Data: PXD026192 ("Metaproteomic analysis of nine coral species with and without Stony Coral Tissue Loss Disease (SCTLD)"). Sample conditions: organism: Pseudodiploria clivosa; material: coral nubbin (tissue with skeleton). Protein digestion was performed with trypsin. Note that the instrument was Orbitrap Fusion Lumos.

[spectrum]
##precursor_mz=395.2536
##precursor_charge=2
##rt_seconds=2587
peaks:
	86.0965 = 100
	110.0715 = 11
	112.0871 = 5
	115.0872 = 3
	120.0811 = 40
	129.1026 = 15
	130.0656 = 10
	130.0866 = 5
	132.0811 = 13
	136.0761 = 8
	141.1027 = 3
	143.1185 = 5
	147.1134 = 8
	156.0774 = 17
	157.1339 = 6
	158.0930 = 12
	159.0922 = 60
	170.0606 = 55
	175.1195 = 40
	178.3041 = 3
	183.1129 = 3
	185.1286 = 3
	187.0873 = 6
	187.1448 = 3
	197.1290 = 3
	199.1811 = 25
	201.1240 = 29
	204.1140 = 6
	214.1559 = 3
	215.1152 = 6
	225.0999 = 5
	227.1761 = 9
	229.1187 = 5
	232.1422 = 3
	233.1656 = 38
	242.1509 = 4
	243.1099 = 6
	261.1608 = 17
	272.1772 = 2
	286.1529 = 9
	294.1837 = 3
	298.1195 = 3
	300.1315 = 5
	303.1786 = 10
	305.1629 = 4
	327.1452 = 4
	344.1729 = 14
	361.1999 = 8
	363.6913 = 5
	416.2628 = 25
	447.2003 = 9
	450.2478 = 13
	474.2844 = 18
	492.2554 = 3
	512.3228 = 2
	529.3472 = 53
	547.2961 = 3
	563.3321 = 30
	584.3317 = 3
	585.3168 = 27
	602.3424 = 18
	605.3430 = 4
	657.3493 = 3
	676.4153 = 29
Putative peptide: IFILAGR
Posterior probability: 0.50
Alternatives: IFLLAGR (0.50)
Neutral mass: 788.493 Da
Fragment assignments, taking the likeliest candidate: 86.0965: imm L/I, 112.0871: imm R-NH3, 120.0811: imm F, 157.1339: LA-CO internal, 158.0930: y1-NH3, 175.1195: y1, 185.1286: LA internal, 199.1811: IL-CO internal, 215.1152: y2-NH3, 227.1761: IL internal, 232.1422: y2, 233.1656: a2, 242.1509: LAG internal, 261.1608: b2, 286.1529: y3-NH3, 303.1786: y3, 416.2628: y4, 512.3228: y5-NH3, 529.3472: y5, 676.4153: y6